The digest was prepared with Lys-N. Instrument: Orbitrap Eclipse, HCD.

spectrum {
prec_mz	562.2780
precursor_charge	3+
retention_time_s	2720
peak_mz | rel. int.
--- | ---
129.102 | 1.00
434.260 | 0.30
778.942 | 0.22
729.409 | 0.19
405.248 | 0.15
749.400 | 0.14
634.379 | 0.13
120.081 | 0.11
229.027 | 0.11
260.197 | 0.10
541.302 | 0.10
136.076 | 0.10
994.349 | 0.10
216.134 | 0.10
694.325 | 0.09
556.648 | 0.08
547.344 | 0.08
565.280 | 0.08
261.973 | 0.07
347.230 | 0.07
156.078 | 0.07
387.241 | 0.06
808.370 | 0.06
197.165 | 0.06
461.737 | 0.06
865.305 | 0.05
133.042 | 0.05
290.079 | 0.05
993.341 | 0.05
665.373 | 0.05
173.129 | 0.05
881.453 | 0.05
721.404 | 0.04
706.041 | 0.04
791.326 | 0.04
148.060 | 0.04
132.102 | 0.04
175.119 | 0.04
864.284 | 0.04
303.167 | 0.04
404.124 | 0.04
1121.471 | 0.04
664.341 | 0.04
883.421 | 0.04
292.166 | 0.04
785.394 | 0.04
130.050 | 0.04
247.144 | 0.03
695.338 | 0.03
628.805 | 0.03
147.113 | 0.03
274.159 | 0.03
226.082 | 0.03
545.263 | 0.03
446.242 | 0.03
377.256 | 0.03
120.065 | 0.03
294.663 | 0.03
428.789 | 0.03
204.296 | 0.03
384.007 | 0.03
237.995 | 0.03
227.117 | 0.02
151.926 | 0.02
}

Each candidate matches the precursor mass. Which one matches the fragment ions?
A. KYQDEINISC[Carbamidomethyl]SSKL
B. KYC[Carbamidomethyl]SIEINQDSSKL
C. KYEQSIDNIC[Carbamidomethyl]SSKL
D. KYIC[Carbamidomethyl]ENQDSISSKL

D, which is KYIC[Carbamidomethyl]ENQDSISSKL.

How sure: almost certain
Peak annotations: y1+ = 132.102; Imm-C(cam) = 133.042; Imm-Y = 136.076; y2+ = 260.197; b2-H2O+ = 274.159; b2+ = 292.166; SSK internal = 303.167; y3+ = 347.230; a3+ = 377.256; b3-H2O+ = 387.241; C[Carbamidomethyl]EN internal = 404.124; b3+ = 405.248; y4+ = 434.260; y5+ = 547.344; b4+ = 565.280; y6+ = 634.379; b5+ = 694.325; y7+ = 749.400; b6+ = 808.370; b9-NH3+ = 1121.471